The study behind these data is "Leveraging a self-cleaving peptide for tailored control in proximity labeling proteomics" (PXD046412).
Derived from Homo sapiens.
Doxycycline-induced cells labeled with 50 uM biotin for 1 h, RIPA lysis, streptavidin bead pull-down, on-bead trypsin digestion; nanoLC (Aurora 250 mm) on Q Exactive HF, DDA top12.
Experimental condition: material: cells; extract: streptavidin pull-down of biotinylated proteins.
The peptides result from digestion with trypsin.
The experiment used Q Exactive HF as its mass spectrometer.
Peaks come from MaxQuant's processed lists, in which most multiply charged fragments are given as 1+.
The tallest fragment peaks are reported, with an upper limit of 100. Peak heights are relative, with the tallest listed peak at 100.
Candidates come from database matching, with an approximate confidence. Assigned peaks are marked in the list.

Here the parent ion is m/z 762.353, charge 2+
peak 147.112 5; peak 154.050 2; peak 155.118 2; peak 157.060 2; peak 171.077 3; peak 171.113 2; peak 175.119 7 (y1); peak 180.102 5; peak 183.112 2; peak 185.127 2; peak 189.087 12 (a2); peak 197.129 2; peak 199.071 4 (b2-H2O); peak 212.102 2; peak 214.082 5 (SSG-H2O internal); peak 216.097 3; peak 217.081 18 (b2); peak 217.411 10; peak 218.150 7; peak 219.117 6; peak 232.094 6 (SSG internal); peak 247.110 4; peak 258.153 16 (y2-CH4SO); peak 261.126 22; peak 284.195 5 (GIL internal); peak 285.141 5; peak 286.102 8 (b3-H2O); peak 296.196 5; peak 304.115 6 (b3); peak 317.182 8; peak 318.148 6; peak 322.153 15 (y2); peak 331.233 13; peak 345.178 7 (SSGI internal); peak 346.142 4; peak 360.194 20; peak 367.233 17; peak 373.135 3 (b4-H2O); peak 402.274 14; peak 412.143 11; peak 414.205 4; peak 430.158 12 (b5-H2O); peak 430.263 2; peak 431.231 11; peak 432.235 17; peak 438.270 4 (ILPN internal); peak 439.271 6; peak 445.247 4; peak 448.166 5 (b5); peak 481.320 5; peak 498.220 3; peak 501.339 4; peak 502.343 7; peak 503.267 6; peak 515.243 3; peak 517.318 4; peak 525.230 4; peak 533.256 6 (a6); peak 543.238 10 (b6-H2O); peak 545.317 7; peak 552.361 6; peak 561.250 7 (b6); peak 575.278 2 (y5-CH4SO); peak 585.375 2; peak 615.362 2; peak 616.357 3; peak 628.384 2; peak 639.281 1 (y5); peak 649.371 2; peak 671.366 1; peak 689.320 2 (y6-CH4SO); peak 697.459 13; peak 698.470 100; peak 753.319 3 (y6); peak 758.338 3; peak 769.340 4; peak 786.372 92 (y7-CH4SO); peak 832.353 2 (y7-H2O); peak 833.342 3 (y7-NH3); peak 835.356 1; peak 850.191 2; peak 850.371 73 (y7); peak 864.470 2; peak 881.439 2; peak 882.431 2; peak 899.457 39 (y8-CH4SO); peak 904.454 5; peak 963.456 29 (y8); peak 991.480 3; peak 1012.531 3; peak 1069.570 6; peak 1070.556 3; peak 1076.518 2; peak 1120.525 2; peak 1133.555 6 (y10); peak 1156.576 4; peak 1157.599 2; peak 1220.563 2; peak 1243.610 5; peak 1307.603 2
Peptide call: SESSGILPNTTDM[Oxidation]R (99%)
PTMs: oxidation on M13
Bond coverage: 10 of 13
Stretches of unproven order: S1-E2, T10-D12